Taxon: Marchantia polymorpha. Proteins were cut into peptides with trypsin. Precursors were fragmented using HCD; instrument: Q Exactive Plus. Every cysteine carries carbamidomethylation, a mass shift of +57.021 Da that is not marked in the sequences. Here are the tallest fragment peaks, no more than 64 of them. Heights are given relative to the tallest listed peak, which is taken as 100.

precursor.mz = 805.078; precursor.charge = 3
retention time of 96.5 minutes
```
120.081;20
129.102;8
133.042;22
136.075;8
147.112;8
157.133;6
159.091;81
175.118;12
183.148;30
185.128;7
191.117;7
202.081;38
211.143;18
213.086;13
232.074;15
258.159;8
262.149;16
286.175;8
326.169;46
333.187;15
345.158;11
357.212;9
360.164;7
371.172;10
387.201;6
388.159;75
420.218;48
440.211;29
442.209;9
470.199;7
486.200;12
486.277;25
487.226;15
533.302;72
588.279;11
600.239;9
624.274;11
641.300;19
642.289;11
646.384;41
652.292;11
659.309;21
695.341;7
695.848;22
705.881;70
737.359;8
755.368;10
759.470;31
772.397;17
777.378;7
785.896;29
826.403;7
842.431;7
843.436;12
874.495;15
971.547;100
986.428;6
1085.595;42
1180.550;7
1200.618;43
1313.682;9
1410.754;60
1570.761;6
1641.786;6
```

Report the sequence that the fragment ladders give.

The precursor sits at m/z 805.078 with charge 3+, so the neutral mass is 2412.212 Da.

Beginning at water plus a proton (19.018), read the y ions from the C-terminus:
y1 175.118: +156.100 = R
y2 262.149: +87.031 = S
y3 333.187: +71.038 = A
y4 420.218: +87.031 = S
y5 533.302: +113.084 = L/I
y6 646.384: +113.082 = L/I
y7 759.470: +113.086 = L/I
y8 874.495: +115.025 = D
y9 971.547: +97.052 = P
y10 1085.595: +114.048 = N
y11 1200.618: +115.023 = D
y13 1410.754: +210.136 = a gap that could be L/I + P
From the last y ion to the intact peptide (MH+): 1002.47 = an unresolved gap

b series from the N-terminal end, starting value H+ (1.007):
b2 202.081: +201.074 = a gap that could be N + S
b3 388.159: +186.078 = W
b4 487.226: +99.067 = V
b5 588.279: +101.053 = T
b6 659.309: +71.030 = A
b7 772.397: +113.088 = L/I
b8 843.436: +71.039 = A

From b 843.436, y 1410.754 and the neutral mass: 160.04 = C(+57.02)

Result: [201.074 Da]WVTALAC[210.136 Da]DNPDLLLSASR, incomplete where a mass is shown. Leu and Ile weigh the same, so both are written L.

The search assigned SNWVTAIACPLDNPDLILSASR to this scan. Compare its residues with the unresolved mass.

201.074 Da is SN, whose residues add up to 201.075.
210.136 Da is PL, whose residues add up to 210.137.
Calculated mass 2412.211 Da; observed 2412.212 Da.

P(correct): 0.99
Labelled peaks: {"175.118": "y1", "262.149": "y2", "333.187": "y3", "420.218": "y4", "533.302": "y5", "646.384": "y6", "759.470": "y7", "874.495": "y8", "971.547": "y9", "486.277": "y9++", "1085.595": "y10", "1200.618": "y11", "1410.754": "y13", "705.881": "y13++", "785.896": "y14++", "202.081": "b2", "388.159": "b3", "487.226": "b4", "588.279": "b5", "659.309": "b6", "772.397": "b7", "843.436": "b8", "777.378": "y14-NH3++", "470.199": "b4-NH3", "641.300": "b6-H2O", "642.289": "b6-NH3", "755.368": "b7-NH3", "826.403": "b8-NH3", "986.428": "b9-NH3", "360.164": "a3", "157.133": "internal AI-CO", "183.148": "internal PL-CO", "185.128": "internal AI", "211.143": "internal PL", "213.086": "internal PD", "232.074": "internal AC", "286.175": "internal TAI", "326.169": "internal PLD", "345.158": "internal IAC", "357.212": "internal TAIA", "371.172": "internal CPL", "387.201": "internal WVT", "440.211": "internal PLDN", "442.209": "internal IACP", "486.200": "internal CPLD", "652.292": "internal PLDNPD", "133.042": "imm(C(cam))", "159.091": "imm(W)"}